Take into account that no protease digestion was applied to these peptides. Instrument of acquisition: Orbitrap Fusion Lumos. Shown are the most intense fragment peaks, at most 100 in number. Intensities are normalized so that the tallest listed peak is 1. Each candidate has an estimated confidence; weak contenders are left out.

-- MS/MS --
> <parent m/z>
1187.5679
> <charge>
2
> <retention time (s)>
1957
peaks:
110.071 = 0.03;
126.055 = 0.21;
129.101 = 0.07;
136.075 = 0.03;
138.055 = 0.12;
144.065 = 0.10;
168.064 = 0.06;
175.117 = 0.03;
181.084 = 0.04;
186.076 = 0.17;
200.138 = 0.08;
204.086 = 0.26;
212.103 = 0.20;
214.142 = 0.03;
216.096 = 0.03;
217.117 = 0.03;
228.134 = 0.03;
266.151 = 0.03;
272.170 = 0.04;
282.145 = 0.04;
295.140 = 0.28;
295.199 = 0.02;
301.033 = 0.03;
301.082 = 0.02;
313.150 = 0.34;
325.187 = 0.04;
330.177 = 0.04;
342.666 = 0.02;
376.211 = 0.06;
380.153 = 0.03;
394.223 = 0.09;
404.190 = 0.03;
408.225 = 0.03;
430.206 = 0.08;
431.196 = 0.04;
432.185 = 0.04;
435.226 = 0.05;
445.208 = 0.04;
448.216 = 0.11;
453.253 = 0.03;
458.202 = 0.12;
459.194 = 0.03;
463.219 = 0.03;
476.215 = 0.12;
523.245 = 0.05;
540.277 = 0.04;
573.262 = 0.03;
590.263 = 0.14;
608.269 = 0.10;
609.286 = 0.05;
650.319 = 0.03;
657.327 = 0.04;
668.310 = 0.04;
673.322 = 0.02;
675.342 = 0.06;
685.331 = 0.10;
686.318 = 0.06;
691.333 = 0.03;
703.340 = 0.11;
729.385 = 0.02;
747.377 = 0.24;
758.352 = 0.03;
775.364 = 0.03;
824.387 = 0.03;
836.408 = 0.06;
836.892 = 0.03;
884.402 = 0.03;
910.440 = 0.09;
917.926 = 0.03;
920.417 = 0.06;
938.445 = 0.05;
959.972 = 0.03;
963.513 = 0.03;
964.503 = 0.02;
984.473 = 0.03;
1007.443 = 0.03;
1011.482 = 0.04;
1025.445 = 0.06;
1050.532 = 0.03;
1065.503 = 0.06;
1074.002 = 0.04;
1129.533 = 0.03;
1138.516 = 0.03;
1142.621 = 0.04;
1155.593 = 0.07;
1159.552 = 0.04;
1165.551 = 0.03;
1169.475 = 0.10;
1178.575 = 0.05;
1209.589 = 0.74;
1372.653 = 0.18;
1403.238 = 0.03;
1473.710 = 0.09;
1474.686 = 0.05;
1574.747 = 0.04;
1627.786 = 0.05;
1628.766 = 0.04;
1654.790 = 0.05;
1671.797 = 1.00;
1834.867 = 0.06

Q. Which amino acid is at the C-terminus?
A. Arginine, i.e. R.

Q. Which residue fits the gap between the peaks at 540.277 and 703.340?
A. The observed gap, 163.063, agrees with the residue mass of tyrosine (Y), 163.063.

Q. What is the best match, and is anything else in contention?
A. NLPNTYPTTYPTTYPNTYPR
How sure: 98%

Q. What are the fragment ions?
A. 175.12: y1 | 272.17: y2 | 650.32: y5 | 747.38: y6 | 910.44: y7 | 1011.48: y8 | 1209.59: y10 | 1372.65: y11 | 1473.71: y12 | 1574.75: y13 | 1671.80: y14 | 836.41: y14 2+ | 1834.87: y15 | 917.93: y15 2+ | 1074.00: y18 2+ | 228.13: b2 | 325.19: b3 | 540.28: b5 | 703.34: b6 | 1165.55: b10 | 1654.79: y14-NH3 | 1065.50: y18-NH3 2+ | 523.25: b5-NH3 | 685.33: b6-H2O | 686.32: b6-NH3 | 984.47: b9-H2O | 200.14: a2 | 675.34: a6 | 1178.58: precursor-H2O 2+ | 212.10: internal PN | 216.10: internal NT | 295.14: internal PNT-H2O | 313.15: internal PNT | 463.22: internal TYPT | 476.22: internal PNTY | 573.26: internal PNTYP | 136.08: Imm-Y